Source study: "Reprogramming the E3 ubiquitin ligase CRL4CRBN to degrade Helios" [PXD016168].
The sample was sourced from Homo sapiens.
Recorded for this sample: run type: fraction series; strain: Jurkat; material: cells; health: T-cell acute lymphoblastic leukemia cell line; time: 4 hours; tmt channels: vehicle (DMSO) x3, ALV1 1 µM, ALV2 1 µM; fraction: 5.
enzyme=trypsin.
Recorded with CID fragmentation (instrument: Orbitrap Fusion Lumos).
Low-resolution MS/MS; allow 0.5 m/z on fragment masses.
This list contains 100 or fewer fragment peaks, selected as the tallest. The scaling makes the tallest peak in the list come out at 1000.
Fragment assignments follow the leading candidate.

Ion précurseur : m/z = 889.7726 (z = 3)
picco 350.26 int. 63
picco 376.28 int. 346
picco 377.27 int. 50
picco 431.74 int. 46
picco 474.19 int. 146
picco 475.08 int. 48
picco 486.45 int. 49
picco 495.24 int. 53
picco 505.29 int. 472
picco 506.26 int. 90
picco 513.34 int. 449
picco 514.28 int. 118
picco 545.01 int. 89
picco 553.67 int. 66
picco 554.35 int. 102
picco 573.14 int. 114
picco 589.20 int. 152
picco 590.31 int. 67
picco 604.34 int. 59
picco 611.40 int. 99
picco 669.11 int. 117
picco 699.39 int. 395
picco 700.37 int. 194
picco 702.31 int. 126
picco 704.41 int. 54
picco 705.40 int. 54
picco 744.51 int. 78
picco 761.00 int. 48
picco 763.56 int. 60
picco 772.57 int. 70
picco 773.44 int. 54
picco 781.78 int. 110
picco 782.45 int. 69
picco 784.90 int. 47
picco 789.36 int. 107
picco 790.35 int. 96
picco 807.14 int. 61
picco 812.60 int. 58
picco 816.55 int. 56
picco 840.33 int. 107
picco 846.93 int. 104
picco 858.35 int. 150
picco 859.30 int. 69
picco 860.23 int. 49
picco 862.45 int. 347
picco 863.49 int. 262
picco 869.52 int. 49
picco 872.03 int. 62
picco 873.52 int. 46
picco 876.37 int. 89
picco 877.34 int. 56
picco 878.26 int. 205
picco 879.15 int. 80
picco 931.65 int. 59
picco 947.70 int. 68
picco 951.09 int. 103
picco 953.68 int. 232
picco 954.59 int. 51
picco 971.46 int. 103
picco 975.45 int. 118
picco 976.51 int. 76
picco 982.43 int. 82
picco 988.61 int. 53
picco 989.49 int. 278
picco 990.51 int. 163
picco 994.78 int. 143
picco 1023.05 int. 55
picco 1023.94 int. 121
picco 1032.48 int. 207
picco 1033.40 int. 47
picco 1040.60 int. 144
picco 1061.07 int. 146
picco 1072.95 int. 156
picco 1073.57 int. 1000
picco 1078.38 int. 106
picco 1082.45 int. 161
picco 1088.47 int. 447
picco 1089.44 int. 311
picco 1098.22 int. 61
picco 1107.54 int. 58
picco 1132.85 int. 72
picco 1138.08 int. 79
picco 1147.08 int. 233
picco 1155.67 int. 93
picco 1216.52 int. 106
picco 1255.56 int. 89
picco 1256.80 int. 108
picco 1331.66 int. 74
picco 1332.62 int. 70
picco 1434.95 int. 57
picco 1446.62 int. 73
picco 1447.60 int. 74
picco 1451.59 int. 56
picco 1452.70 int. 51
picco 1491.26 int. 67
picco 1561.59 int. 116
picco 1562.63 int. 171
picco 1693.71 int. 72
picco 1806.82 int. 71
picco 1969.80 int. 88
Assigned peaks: y1 = 376.28; y2 = 513.34; y3 = 699.39; y3 2+ = 350.26; y4 = 862.45; y4 2+ = 431.74; y5 = 975.45; y7 2+ = 611.40; y9 = 1451.59; y11 2+ = 840.33; b2 = 474.19; b3 = 589.20; b4 = 702.31; b5 = 789.36; b6 = 876.37; b7 = 989.49; b9 = 1216.52; b10 = 1331.66; b11 = 1446.62; b12 = 1561.59; b13 2+ = 846.93; b16 2+ = 1078.38; b6-H2O = 858.35; b7-H2O = 971.46; b8 2+ or y6-H2O 2+ = 545.01; b8 or y6-H2O = 1088.47; y1 isotope = 377.27; b2 isotope = 475.08; y2 isotope = 514.28; b3 isotope = 590.31; y3 isotope = 700.37; b6-H2O isotope = 859.30; b6 isotope = 877.34; y5 isotope = 976.51; b7 isotope = 990.51; b10 isotope = 1332.62; b11 isotope = 1447.60; y9 isotope = 1452.70
Putative peptide: (+229.16)-DEDLSSLVQDDDMLYWHK(+229.16), secure, 99%
PTMs: a TMT 6/10/11-plex tag on the N-terminus and a TMT 6/10/11-plex tag on K18
Calculated monoisotopic mass: 2666.2940 Da
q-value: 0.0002
Organism: Homo sapiens
Measured neutral mass: 2666.296 Da